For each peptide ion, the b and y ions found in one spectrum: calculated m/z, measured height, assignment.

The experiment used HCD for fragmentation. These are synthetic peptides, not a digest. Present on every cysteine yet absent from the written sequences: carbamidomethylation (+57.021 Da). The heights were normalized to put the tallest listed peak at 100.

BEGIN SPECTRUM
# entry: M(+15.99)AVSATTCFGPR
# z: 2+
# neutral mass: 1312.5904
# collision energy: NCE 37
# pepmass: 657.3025
m/z	Intensity [%]	Annotation
996.457	100	y9
219.080	52	b2
318.148	41	b3
1095.525	30	y10
838.388	26	y7
909.425	25	y8
737.340	13	y6
175.119	11	y1
636.292	9	y5
329.193	7	y3
1166.562	7	y11
272.172	4	y2
476.262	4	y4
END SPECTRUM

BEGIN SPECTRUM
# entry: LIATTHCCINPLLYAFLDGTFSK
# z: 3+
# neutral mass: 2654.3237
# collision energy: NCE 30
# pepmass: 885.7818
m/z	Intensity [%]	Annotation
1184.555	100	b10
1148.562	86	y10
592.781	81	b10^2
641.308	73	b11^2
914.462	69	y8
985.499	65	y9
1261.646	51	y11
539.282	46	y5
654.309	41	y6
767.393	37	y7
697.850	24	b12^2
1070.512	24	b9
227.175	23	b2
957.428	19	b8
381.213	17	y3
234.145	15	y2
1394.692	12	b12
754.392	11	b13^2
482.261	10	y4
535.760	10	b9^2
797.397	7	b7
1471.783	7	y13
479.218	6	b8^2
147.113	3	y1
298.213	3	b3
1374.730	3	y12
1507.776	2	b13
END SPECTRUM

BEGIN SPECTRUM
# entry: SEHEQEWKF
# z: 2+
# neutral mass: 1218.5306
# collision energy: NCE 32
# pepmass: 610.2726
m/z	Intensity [%]	Annotation
740.285	100	b6
926.364	45	b7
294.181	35	y2
502.235	35	y7^2
354.141	27	b3
483.183	27	b4
611.242	24	b5
480.261	15	y3
866.404	14	y6
166.086	13	y1
1003.463	10	y7
217.082	9	b2
737.362	6	y5
609.303	4	y4
END SPECTRUM

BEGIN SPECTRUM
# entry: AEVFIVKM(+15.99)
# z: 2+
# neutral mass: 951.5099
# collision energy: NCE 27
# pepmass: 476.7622
m/z	Intensity [%]	Annotation
201.087	100	b2
653.369	86	y5
752.438	52	y6
506.301	47	y4
294.148	36	y2
393.217	34	y3
300.155	30	b3
166.053	11	y1
376.722	8	y6^2
447.224	7	b4
327.188	4	y5^2
560.308	4	b5
881.480	2	y7
END SPECTRUM

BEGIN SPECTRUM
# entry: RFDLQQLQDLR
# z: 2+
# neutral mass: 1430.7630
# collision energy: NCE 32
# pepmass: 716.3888
m/z	Intensity [%]	Annotation
288.203	100	y2
1144.575	48	b9
419.204	19	b3
175.119	11	y1
1013.574	11	y8
788.405	4	b6
901.489	4	b7
532.288	3	b4
660.346	3	b5
1029.548	3	b8
1275.669	3	y10
304.177	2	b2
900.490	2	y7
1257.659	2	b10
403.230	1	y3
644.373	1	y5
772.431	1	y6
END SPECTRUM

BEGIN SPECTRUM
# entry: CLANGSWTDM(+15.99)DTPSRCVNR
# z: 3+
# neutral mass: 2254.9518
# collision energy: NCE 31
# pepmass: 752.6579
m/z	Intensity [%]	Annotation
991.926	100	y17^2
274.122	75	b2
956.407	63	y16^2
345.159	58	b3
899.386	43	y15^2
495.251	41	y8^2
827.359	29	y13^2
626.282	28	y10^2
734.319	25	y12^2
870.875	23	y14^2
984.406	21	b17^2
989.495	14	y8
175.119	11	y1
552.764	8	y9^2
683.796	7	y11^2
1048.468	7	y18^2
444.727	3	y7^2
459.202	3	b4
548.261	2	y4
END SPECTRUM

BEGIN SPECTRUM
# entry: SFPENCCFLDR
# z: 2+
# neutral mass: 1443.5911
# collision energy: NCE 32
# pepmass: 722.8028
m/z	Intensity [%]	Annotation
605.753	100	y9^2
1210.498	42	y9
984.403	38	y7
1113.445	21	y8
175.119	14	y1
870.360	13	y6
235.108	10	b2
710.329	8	y5
403.230	7	y3
290.146	6	y2
550.298	5	y4
557.226	3	y8^2
461.203	2	b4
679.287	2	y10^2
END SPECTRUM

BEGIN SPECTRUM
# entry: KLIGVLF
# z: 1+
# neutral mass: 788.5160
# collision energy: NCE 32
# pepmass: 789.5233
m/z	Intensity [%]	Annotation
511.360	100	b5
355.270	72	b3
624.444	59	b6
279.170	20	y2
412.292	15	b4
242.186	12	b2
548.344	10	y5
661.428	2	y6
378.239	1	y3
END SPECTRUM

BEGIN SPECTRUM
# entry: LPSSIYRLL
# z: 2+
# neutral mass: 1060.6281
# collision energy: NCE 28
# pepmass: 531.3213
m/z	Intensity [%]	Annotation
474.779	100	y8^2
851.499	45	y7
764.466	18	y6
564.350	15	y4
948.551	15	y8
211.144	10	b2
465.774	7	b8^2
677.434	7	y5
409.232	4	b7^2
298.176	3	b3
385.208	3	b4
401.287	2	y3
817.457	1	b7
END SPECTRUM

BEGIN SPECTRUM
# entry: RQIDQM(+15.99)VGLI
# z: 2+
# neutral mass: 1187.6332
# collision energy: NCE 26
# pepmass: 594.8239
m/z	Intensity [%]	Annotation
944.462	100	b8
472.735	77	b8^2
394.690	42	b6^2
887.440	37	b7
788.372	35	b6
1057.546	31	b9
245.186	19	y2
444.224	19	b7^2
132.102	15	y1
529.277	15	b9^2
641.337	15	b5
513.278	8	b4
302.207	7	y3
398.251	7	b3
401.276	5	y4
321.172	3	b5^2
285.167	2	b2
548.311	2	y5
END SPECTRUM

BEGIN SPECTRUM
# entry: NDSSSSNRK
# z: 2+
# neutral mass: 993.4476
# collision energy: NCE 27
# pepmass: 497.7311
m/z	Intensity [%]	Annotation
383.196	100	y7^2
765.385	93	y7
230.077	79	b2
678.353	59	y6
591.321	45	y5
440.710	41	y8^2
147.113	33	y1
504.289	23	y4
880.412	17	y8
317.109	13	b3
339.680	6	y6^2
404.141	5	b4
417.257	5	y3
848.349	5	b8
END SPECTRUM